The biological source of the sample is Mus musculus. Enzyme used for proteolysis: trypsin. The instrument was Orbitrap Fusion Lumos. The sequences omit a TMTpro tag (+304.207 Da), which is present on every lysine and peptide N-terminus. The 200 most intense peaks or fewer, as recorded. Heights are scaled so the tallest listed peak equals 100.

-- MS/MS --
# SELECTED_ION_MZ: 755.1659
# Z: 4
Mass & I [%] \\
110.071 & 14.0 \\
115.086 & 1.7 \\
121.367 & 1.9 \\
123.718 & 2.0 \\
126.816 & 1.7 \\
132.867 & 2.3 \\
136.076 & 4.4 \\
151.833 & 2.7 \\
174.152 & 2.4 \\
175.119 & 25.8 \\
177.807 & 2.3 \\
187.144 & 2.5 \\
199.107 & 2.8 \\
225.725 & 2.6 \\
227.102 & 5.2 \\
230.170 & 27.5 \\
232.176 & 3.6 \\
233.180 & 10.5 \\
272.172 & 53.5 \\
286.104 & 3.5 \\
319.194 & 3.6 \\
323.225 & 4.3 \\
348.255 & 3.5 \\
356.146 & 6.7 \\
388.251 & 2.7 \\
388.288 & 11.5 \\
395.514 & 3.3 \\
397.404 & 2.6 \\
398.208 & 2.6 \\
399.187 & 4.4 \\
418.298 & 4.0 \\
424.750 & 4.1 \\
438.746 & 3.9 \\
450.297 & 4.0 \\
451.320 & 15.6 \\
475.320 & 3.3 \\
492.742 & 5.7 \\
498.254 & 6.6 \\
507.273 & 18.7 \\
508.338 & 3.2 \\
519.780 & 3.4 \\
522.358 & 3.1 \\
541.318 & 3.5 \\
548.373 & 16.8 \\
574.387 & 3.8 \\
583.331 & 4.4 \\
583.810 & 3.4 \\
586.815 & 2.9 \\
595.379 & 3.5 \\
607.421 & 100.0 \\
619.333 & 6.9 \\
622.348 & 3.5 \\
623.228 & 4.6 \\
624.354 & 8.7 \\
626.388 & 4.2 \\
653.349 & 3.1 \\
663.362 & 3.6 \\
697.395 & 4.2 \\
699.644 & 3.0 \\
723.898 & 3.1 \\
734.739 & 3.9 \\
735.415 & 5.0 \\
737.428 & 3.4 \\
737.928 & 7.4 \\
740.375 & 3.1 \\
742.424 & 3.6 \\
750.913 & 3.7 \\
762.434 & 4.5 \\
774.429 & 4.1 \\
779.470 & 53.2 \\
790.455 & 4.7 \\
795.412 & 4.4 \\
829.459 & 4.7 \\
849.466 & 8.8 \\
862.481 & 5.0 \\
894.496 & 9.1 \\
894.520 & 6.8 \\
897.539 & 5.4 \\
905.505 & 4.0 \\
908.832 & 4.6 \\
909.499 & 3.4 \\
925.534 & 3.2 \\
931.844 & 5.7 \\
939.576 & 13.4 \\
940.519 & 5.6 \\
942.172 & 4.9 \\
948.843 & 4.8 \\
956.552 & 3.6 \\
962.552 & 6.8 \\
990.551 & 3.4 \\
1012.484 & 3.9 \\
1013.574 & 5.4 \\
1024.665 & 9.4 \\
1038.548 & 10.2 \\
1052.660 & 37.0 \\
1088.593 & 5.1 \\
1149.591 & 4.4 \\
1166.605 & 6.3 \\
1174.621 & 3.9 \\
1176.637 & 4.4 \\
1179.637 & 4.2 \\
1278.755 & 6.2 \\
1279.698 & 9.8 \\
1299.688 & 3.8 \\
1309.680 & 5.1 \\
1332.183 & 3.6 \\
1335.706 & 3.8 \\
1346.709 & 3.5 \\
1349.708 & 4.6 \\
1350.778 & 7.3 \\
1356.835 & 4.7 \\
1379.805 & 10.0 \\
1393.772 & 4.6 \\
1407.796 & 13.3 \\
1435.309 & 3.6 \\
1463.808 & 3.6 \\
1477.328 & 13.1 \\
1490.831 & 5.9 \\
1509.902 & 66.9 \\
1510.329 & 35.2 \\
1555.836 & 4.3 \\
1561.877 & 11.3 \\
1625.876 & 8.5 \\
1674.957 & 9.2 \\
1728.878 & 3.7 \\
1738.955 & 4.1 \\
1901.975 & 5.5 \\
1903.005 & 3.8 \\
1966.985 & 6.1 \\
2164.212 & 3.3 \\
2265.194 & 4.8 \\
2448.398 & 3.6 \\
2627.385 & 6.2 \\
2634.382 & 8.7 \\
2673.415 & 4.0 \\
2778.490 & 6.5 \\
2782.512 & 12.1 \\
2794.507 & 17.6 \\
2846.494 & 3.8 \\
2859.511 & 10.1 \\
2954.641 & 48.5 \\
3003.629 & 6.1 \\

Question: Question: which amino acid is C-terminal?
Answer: Arginine (R).

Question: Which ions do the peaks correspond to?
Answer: 175.119 y1 +R, 607.421 y2 +K, 779.470 y4 +GD, 894.496 y5 +N(deam), 1038.548 y7 +GS, 519.780 y7^2+, 1166.605 y8 +Q, 583.810 y8^2+, 1279.698 y9 +L, 1463.808 y11 +AL, 507.273 b2 +SD, 939.576 b3 +K, 1052.660 b4 +L, 1278.755 b6 +PE, 1407.796 b7 +E, 1625.876 b9 +M(ox)A, 1738.955 b10 +L, 990.551 b12^2+ +LQ, 438.746 y5-18^2+, 1149.591 y8-17, 723.898 y11-17^2+, 1490.831 b8-64, 1561.877 b9-64, 1674.957 b10-64, 1024.665 a4, 1379.805 a7, 750.913 p-17^4+, 356.146 internal PEE

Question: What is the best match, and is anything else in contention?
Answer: SDKLPEEM(ox)ALLQGSN(deam)GDKR - firm, 99%

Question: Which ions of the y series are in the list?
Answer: y1, y2, y4, y5, y7, y8, y9 and y11.

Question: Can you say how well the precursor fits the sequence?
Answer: m/z (calc) = 755.1653; error = +0.8 ppm.

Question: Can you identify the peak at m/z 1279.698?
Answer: mz=1279.698; ion=y9; description=the last 9 residues (LQGSNGDKR), charge 1+